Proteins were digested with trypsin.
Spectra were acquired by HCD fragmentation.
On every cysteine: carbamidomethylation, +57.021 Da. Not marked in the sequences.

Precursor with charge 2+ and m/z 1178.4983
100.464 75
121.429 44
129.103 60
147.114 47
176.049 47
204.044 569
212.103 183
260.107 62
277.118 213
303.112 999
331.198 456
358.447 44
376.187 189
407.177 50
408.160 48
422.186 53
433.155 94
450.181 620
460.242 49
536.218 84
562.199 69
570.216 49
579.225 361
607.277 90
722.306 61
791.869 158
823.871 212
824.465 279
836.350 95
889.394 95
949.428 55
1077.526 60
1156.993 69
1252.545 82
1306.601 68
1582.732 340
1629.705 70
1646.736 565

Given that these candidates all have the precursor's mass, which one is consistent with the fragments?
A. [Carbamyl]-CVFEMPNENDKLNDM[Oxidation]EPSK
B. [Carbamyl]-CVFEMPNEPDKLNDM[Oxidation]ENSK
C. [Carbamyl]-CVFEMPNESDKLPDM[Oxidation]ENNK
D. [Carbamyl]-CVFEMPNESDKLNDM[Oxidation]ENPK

A, that is, [Carbamyl]-CVFEMPNENDKLNDM[Oxidation]EPSK. Number of matched b and y ions: 16 for A, 9 for B, 9 for C and 9 for D.

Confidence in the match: 0.90
Ion assignments: 129.10 is y1-H2O; 147.11 is y1; 176.05 is a1; 204.04 is b1; 212.10 is PN internal; 277.12 is FE internal; 303.11 is b2; 331.20 is y3; 376.19 is VFE internal; 408.16 is FEM internal; 422.19 is a3; 450.18 is b3; 460.24 is y4; 570.22 is PNEND internal; 579.23 is b4; 607.28 is y5; 722.31 is y6; 791.87 is y14-CH4SO^2+; 823.87 is y14^2+; 836.35 is y7; 889.39 is y15^2+; 949.43 is y8; 1077.53 is y9; 1306.60 is y11; 1582.73 is y14-CH4SO; 1629.71 is y14-NH3; 1646.74 is y14